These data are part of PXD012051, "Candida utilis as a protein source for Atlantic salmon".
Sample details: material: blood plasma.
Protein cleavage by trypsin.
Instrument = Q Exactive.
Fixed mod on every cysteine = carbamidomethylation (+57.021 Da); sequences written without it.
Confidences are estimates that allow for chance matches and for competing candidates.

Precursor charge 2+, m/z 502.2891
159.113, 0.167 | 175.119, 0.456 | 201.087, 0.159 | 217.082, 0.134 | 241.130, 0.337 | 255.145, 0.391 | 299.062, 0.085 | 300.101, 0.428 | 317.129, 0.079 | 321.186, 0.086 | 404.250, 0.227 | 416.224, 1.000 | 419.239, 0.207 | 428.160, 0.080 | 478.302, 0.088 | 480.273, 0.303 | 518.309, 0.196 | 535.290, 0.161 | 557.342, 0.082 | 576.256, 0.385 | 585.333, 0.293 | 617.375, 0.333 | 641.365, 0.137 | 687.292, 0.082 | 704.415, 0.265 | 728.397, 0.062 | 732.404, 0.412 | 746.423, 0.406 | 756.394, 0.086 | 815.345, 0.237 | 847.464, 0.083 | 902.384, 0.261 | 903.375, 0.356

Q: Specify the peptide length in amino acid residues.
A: It contains 8 residues.

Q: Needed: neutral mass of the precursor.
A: 1002.564 Da, found by subtracting 1.00728 from the m/z and multiplying the difference by 2.

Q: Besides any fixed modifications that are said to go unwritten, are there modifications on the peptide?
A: None.

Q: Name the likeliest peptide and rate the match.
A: TREVVFPR
Confidence in the match: confident

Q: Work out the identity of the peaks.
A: 175.119 = y1, 241.130 = b2-NH3, 255.145 = y2-NH3, 419.239 = y3, 518.309 = y4, 557.342 = a5, 585.333 = b5, 617.375 = y5, 732.404 = b6, 746.423 = y6